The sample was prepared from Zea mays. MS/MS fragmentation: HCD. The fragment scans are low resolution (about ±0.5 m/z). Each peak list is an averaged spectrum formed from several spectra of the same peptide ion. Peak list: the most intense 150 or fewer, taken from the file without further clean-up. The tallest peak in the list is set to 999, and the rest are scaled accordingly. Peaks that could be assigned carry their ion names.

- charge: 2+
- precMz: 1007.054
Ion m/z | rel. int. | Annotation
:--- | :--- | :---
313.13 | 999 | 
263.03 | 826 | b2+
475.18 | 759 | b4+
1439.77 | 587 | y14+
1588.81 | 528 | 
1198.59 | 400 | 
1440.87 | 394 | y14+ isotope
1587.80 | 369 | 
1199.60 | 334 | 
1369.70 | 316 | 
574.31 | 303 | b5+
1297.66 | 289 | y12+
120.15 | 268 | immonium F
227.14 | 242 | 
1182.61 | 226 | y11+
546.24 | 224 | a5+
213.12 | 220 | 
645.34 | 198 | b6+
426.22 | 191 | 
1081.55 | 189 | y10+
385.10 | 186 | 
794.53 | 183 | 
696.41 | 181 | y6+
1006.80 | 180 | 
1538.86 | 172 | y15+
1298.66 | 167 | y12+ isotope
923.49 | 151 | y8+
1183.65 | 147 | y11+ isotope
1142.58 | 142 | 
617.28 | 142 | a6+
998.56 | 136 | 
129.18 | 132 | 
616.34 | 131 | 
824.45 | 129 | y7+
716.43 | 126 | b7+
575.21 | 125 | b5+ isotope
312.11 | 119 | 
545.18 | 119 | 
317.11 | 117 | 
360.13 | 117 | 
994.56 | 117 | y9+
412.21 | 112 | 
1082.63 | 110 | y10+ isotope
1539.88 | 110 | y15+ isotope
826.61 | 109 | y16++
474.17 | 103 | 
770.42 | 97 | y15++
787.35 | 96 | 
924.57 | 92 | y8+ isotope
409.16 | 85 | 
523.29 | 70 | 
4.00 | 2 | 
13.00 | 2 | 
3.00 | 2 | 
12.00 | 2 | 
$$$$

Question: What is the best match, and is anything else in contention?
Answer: DFVLVAADTSAVQSILVHK 0.99

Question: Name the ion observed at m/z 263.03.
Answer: m/z 263.03 represents b2+, namely the first 2 residues (DF), charge 1+.

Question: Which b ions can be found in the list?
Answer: b2, b4, b5, b6 and b7.